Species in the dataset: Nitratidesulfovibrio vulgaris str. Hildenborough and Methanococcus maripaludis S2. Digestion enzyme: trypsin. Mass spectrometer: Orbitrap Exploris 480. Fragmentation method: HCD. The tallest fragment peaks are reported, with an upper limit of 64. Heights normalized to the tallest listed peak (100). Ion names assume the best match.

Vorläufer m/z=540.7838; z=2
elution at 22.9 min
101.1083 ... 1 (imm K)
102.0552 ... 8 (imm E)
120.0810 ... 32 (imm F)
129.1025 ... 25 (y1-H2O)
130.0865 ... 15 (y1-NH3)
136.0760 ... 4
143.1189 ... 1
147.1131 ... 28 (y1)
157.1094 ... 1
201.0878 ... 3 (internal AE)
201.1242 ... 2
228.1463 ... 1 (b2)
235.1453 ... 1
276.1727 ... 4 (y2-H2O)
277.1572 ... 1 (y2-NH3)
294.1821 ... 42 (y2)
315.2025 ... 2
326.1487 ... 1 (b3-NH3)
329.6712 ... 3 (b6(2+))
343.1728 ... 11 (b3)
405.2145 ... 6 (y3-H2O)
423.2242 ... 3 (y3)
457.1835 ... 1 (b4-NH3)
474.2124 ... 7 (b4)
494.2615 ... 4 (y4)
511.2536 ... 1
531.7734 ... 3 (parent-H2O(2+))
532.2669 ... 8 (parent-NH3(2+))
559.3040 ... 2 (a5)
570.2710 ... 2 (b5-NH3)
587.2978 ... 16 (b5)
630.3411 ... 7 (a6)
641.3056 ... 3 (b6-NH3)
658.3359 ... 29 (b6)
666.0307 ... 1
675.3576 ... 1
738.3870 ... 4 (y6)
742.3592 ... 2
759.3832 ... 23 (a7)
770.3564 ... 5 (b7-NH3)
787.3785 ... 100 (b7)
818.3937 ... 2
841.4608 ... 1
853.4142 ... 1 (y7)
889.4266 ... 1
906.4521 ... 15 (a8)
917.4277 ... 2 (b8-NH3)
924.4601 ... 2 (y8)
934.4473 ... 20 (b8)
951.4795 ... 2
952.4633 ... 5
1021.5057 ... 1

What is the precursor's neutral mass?
Using (m/z − 1.00728) × 2, the mass is 1079.553 Da.

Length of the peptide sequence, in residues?
Length: 9 residues.

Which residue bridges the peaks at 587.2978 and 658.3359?
Spacing 71.0381 -> alanine (A), residue mass 71.0371.

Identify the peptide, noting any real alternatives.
{"RADMLAEFK": "99%"}

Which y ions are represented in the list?
y1, y2, y3, y4, y6, y7 and y8.

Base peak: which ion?
m/z 787.3785 is assigned as b7, that is, the first 7 residues (RADMLAE), charge 1+.

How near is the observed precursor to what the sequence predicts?
Taking 540.7790 as the calculated m/z, the error equals +9.0 ppm.

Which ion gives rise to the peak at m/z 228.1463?
The m/z 228.1463 peak is b2, meaning the first 2 residues (RA), charge 1+.